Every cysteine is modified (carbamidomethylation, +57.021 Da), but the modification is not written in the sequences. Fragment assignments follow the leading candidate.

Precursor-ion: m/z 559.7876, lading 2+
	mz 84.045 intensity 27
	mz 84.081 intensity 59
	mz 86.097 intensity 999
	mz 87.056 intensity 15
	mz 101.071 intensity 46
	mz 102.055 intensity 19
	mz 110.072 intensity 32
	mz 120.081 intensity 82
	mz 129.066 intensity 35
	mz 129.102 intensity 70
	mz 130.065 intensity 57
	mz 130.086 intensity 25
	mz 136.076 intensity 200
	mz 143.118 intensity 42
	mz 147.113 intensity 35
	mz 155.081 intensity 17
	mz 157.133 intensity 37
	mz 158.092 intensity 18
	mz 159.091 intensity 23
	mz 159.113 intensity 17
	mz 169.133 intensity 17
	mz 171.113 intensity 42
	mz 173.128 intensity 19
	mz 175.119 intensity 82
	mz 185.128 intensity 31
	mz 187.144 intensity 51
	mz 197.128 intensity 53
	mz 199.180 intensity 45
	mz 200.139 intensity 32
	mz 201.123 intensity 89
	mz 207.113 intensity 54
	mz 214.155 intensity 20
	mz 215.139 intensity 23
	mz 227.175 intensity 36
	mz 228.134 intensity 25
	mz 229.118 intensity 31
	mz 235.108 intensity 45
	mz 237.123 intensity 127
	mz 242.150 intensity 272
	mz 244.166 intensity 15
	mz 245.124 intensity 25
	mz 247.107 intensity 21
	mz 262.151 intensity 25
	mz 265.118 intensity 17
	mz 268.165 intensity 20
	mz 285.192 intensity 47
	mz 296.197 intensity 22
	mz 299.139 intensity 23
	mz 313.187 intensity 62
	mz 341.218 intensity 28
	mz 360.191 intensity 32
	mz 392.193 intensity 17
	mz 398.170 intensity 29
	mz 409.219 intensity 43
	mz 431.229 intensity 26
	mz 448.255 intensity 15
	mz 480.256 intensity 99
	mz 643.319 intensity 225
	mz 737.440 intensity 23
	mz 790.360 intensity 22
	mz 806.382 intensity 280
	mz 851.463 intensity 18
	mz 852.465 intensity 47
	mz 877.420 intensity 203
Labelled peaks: 86.10 -> Imm-L/I | 101.07 -> a2 | 120.08 -> Imm-F | 129.07 -> b2 | 136.08 -> Imm-Y | 143.12 -> GL-CO internal | 157.13 -> LA-CO internal | 158.09 -> y1-NH3 | 171.11 -> GL internal | 175.12 -> y1 | 185.13 -> LA internal | 207.11 -> AY-CO internal | 214.16 -> a3 | 235.11 -> AY internal | 242.15 -> b3 | 245.12 -> y2-NH3 | 262.15 -> y2 | 285.19 -> a4 | 313.19 -> b4 | 392.19 -> y3-NH3 | 398.17 -> AYY internal | 409.22 -> y3 | 480.26 -> y4 | 643.32 -> y5 | 806.38 -> y6 | 877.42 -> y7
Candidates:
  AGLAYYAFSR [high, 99%]
PTMs: none
Matched intensity: 71%
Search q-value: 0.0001
Protein match: Peptidase M16 domain protein (Cthe_0986, A3DE39)
Organism: Acetivibrio thermocellus
Observed mass: 1117.561 Da
Residues the ladder does not order: A1-G2

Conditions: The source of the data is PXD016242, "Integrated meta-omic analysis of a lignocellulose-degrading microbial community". Sample details: organism: SEM1b microbial consortium (Ruminiclostridium thermocellum, Coprothermobacter proteolyticus, Methanothermobacter thermautotrophicus and others); material: cells from culture; medium: spruce cellulose medium; time: 23 h. The proteins underwent trypsin digestion. Instrument: Q Exactive (fragmentation by HCD).